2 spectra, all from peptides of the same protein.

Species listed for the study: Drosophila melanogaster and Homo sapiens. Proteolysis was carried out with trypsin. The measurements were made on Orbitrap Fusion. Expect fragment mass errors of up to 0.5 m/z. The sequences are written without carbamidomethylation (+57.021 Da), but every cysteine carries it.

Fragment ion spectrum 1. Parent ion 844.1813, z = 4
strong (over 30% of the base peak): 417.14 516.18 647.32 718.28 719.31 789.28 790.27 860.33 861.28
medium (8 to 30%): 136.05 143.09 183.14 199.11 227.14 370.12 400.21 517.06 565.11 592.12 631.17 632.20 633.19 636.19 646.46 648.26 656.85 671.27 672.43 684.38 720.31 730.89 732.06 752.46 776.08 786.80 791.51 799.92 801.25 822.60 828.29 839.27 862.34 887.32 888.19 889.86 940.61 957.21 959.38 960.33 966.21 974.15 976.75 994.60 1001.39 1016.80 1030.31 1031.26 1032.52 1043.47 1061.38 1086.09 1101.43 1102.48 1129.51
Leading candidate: ILMPHPQALQYTSEYLTNATAAVAAAMVNQR, probability 99%
Explained peaks:
647.32	y5
718.28	y6
789.28	y7
860.33	y8
516.18	y4
861.28	y8 iso1
417.14	y3
719.31	y6 iso1
790.27	y7 iso1
959.38	y9
199.11	a2
227.14	b2
136.05	Imm-Y
887.32	b15^2
648.26	y5 iso1
1129.51	b10
801.25	y16^2
1030.31	y10
960.33	y9 iso1
517.06	y4 iso1
1031.26	y10 iso1
1101.43	y11
671.27	b6-H2O
1001.39	b9

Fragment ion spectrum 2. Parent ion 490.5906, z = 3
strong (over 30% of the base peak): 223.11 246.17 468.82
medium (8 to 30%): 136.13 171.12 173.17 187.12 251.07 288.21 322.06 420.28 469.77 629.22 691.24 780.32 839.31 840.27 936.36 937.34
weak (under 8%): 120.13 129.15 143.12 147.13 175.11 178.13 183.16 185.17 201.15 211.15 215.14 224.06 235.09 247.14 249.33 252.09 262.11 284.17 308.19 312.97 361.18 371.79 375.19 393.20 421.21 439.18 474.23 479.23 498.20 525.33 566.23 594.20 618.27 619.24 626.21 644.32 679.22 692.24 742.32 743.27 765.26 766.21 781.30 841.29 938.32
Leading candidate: SYAVIPPLMHDAR, probability 99%
Explained peaks:
468.82	y8^2
223.11	a2
246.17	y2
839.31	y7
420.28	y7^2
936.36	y8
251.07	b2
136.13	Imm-Y
322.06	b3
937.34	y8 iso1
840.27	y7 iso1
629.22	y5
742.32	y6
498.20	y4
175.11	y1
371.79	y6^2
743.27	y6 iso1
525.33	y9^2
361.18	y3

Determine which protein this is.
Smrter, isoform G (Smr, M9PGZ8, Drosophila melanogaster).